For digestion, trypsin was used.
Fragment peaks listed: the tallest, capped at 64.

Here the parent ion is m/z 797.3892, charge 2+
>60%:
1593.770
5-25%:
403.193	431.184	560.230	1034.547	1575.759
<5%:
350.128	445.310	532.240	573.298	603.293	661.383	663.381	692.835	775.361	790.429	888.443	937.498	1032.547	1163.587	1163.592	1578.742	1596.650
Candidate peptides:
1. (-17.03)-QVGYEPFETDGKIK, 0.90
PTMs: cyclisation to pyroglutamate on the N-terminus
Calculated monoisotopic mass: 1592.7722 Da
Error: -5.3 ppm
Explained intensity: 88%
Cleavages seen: 6 of 13
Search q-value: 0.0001
Residues the ladder does not order: Q1-Y4, T9-D10, G11-K14
Fragment ions: 1593.770: parent+, 1034.547: y9+, 403.193: a4+, 560.230: b5+, 431.184: b4+, 445.310: y4+, 1163.592: y10+, 661.383: y6+, 573.298: y10-H2O++, 790.429: y7+, 937.498: y8+, 532.240: a5+